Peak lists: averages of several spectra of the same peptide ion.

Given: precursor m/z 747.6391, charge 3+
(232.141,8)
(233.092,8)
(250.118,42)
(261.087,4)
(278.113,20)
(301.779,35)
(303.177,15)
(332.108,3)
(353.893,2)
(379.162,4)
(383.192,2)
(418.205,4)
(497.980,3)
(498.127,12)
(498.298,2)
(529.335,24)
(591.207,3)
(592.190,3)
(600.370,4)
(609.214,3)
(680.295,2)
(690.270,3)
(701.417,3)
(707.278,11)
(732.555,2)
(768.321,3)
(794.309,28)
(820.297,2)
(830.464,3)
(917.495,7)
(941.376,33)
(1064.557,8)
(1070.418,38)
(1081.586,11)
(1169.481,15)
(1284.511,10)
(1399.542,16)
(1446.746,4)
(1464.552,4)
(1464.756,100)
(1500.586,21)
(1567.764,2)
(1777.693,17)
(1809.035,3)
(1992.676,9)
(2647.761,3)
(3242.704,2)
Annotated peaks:
232.141 y2+
303.177 y3+
418.205 y4+
707.278 y6+
794.309 y7+
941.376 y8+
1070.418 y9+
1169.481 y10+
1284.511 y11+
1399.542 y12+
1500.586 y13+
332.108 int TDD
Best hit: RARNY(ph)TDDVEFSC(cam)EDAGR
Assignment confidence: 0.65
Also possible: RARNYT(ph)DDVEFSC(cam)EDAGR (0.30)
Too few site-determining ions to place the modification firmly.
Species: Escherichia coli

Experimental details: Derived from Escherichia coli. Fragmented by HCD.